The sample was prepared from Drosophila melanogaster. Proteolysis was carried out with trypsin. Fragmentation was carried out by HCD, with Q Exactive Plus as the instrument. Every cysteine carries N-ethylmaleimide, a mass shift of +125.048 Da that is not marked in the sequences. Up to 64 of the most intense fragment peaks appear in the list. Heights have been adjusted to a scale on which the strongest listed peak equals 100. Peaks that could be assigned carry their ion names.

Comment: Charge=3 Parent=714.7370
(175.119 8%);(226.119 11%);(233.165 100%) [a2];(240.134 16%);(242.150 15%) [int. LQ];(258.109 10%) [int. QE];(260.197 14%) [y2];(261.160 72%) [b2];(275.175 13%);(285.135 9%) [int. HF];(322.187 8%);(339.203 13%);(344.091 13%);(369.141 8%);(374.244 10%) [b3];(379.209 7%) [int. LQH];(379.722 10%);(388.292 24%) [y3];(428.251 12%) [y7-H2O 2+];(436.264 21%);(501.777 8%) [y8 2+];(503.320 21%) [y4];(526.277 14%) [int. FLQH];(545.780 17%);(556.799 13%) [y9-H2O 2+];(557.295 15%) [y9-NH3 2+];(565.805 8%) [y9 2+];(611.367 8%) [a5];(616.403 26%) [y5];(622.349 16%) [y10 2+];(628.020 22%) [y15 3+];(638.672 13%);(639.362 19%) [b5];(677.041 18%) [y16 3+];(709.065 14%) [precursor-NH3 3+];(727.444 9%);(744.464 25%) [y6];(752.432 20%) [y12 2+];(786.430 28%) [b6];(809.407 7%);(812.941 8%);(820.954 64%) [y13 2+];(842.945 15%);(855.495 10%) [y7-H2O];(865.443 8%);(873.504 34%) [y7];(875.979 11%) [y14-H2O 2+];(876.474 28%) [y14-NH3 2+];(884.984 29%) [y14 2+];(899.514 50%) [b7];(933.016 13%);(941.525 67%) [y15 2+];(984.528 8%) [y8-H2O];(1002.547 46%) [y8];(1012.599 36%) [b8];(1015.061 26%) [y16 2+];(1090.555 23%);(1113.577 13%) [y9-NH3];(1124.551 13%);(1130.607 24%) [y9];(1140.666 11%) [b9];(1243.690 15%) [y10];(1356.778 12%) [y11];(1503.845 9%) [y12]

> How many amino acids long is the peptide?
Residues: 17.

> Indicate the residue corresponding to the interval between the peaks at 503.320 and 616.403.
The spacing of 113.083 matches leucine or isoleucine (L/I), whose residue mass is 113.084.

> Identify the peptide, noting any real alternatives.
LFLQHFLLQEEQLDKLK [0.99]